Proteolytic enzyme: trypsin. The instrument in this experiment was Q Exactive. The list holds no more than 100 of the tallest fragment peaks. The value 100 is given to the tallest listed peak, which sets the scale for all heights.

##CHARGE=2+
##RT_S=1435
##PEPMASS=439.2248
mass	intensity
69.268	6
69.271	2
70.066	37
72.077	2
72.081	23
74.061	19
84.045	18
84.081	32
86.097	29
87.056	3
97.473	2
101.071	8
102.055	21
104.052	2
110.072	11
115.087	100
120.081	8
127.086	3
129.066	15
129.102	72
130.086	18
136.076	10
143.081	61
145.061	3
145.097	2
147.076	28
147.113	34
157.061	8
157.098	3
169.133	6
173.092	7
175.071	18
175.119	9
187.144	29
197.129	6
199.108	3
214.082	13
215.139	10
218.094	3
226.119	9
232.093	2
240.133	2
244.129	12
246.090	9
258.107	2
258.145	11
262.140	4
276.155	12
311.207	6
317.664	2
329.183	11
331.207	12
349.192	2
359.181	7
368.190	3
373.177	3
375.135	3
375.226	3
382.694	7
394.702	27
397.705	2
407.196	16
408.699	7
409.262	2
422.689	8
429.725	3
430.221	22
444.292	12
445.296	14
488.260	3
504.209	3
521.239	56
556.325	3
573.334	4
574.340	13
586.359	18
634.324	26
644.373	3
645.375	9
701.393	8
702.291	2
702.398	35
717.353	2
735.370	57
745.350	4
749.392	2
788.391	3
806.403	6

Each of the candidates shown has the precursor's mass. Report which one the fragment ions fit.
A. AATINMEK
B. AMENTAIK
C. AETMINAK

The peptide is AATINMEK (A).

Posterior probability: 0.99
Labelled peaks: imm T (74.061); imm E-H2O (84.045); imm K-NH3 (84.081); imm L/I (86.097); imm N (87.056); imm E (102.055); imm M (104.052); a(2) (115.087); y(1)-H2O (129.102); y(1)-NH3 (130.086); b(2) (143.081); AT-CO internal (145.097); y(1) (147.113); AT internal (173.092); TI-CO internal (187.144); TI-H2O internal (197.129); TI internal (215.139); NM-CO internal (218.094); b(3)-H2O (226.119); b(3) (244.129); NM internal (246.090); y(2)-H2O (258.145); y(2) (276.155); y(5)++ (317.664); TIN internal (329.183); y(6)-H2O++ (359.181); y(6)++ (368.190); NME internal (375.135); y(7)-H2O++ (394.702); y(3) (407.196); parent-H2O++ (430.221); y(4)-NH3 (504.209); y(4) (521.239); y(5) (634.324); y(6) (735.370); y(7)-H2O (788.391); y(7) (806.403)